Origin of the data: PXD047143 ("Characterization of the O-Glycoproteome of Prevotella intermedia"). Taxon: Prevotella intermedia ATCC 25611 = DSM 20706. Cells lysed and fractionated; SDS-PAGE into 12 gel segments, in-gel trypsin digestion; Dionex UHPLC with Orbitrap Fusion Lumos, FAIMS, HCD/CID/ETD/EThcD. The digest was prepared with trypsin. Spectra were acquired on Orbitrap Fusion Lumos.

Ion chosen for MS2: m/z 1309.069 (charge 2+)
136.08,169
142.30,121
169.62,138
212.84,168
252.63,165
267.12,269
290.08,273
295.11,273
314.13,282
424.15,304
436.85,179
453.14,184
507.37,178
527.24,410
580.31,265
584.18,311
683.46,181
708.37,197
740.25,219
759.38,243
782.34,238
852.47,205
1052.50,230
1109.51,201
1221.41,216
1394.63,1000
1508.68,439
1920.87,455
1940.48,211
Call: MYEC[Carbamidomethyl]LPTDVNPAC[Propionamide]TNEQGYNVK, uncertain
Precursor neutral mass: 2616.123 Da
Fragment matches: 136.08 imm(Y) | 267.12 a2 | 290.08 internal EC[Carbamidomethyl] | 295.11 b2 | 314.13 internal PTD | 424.15 b3 | 453.14 internal YEC[Carbamidomethyl] | 527.24 internal PTDVN | 580.31 y5 | 584.18 b4 | 708.37 y6 | 1052.50 y9 | 1394.63 y12 | 1508.68 y13 | 1920.87 y17